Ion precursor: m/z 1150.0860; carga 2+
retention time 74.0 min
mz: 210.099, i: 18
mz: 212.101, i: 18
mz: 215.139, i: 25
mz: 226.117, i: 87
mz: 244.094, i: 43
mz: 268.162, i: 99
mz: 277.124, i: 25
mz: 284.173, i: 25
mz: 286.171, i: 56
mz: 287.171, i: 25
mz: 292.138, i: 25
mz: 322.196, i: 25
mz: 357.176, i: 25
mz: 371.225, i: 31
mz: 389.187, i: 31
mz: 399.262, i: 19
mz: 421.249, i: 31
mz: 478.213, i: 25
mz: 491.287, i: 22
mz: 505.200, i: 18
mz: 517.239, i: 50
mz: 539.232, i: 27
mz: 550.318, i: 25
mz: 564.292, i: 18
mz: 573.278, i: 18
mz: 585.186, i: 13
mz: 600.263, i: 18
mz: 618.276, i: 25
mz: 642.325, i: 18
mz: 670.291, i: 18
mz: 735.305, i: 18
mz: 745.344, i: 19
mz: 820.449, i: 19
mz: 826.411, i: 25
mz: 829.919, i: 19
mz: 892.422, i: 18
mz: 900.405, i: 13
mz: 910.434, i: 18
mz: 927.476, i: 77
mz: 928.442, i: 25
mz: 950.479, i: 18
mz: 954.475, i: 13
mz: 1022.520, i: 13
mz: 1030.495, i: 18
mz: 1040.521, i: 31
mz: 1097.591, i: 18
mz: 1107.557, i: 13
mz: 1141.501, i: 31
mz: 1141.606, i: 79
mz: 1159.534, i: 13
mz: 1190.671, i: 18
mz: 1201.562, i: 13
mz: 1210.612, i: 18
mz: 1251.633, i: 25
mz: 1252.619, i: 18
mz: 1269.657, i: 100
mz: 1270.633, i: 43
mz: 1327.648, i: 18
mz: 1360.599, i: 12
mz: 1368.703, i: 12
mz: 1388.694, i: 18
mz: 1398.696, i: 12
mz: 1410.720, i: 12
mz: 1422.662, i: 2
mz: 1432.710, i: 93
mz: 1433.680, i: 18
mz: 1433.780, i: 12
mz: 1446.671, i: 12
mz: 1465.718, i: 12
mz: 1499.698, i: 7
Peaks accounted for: y10 at 1269.657, b3-18 at 268.162, y11 at 1432.710, y9 at 1141.606, b3 at 286.171, internal PQYQ at 517.239, y3 at 421.249, y8 at 1040.521, y6 at 826.411, internal IQD at 357.176, y10-18 at 1251.633, b4 at 399.262, y7-17 at 910.434, y10-17 at 1252.619, y8-18 at 1022.520
Call: ALTIQDPQYQTLTFEEVFR (very likely, 90%)
Modified residues: none | Chemical formula: C105H159N25O33 | Mass error: +1.8 ppm | Intensity explained: 36% | Cleavages seen: 8 of 18 | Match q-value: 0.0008 | Residues the ladder does not order: A1-T3, Q5-Q8, L12-T13, F14-E16, V17-R19

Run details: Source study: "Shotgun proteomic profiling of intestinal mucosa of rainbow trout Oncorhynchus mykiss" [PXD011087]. Sampled organism(s): Oncorhynchus mykiss. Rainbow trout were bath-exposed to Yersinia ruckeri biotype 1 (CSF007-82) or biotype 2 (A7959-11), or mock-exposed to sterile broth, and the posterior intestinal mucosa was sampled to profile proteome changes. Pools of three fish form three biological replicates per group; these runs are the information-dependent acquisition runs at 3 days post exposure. Posterior intestinal mucosa scraped, pooled from 3 fish, lysed in urea/thiourea/CHAPS buffer, FASP digestion with trypsin/Lys-C, iRT peptides spiked; microflow C18 LC on TripleTOF 5600+, information-dependent acquisition (Top-40) for library, SWATH for quantification. The sample: material: posterior intestinal mucosa; treatment: Yersinia ruckeri biotype 2 (A7959-11) bath exposure; time: 3 days post exposure; extract: FASP tryptic digest. Enzymatic digestion was performed using trypsin. Acquired on TripleTOF 5600.